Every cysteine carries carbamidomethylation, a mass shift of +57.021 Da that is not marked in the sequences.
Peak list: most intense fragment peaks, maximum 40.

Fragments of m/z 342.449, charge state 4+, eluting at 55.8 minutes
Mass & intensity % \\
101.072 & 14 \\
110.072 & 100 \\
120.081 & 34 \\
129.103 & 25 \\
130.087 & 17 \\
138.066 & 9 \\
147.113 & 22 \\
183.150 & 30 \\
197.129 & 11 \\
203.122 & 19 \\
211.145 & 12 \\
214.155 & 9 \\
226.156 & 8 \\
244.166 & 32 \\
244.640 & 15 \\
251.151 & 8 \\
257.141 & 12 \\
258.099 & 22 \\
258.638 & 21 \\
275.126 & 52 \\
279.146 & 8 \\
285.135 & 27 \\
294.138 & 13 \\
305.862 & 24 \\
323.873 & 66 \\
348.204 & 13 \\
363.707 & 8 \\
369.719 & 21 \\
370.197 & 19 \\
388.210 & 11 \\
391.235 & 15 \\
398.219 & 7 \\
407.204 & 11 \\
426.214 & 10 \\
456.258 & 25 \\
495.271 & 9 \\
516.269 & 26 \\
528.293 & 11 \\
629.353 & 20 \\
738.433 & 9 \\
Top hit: HHLQIPIHFPK, very strong, 99%
Chemical formula: C66H99N19O13
Monoisotopic mass: 1365.7670 Da
Share of listed intensity explained: 72%
Residues whose order the peaks leave open: none
Peak identities:
101.072,Q immonium
110.072,H immonium
120.081,F immonium
129.103,y(1)-H2O+
130.087,y(1)-NH3+
138.066,b(2)++
147.113,y(1)+
183.150,IP-CO internal
211.145,IP internal
226.156,y(2)-H2O+
244.166,y(2)+
251.151,HL internal
257.141,HF-CO internal
258.638,b(4)++
275.126,b(2)+
285.135,HF internal
348.204,PIH internal
363.707,b(6)++
369.719,y(6)++
370.197,b(3)-H2O+
388.210,b(3)+
391.235,y(3)+
398.219,IHF internal
495.271,PIHF internal
516.269,b(4)+
528.293,y(4)+
629.353,b(5)+
738.433,y(6)+

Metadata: Organism of origin: Homo sapiens. Conditions of this sample: time: 1 h; method: label-free. Digested with trypsin. Fragmentation type: HCD.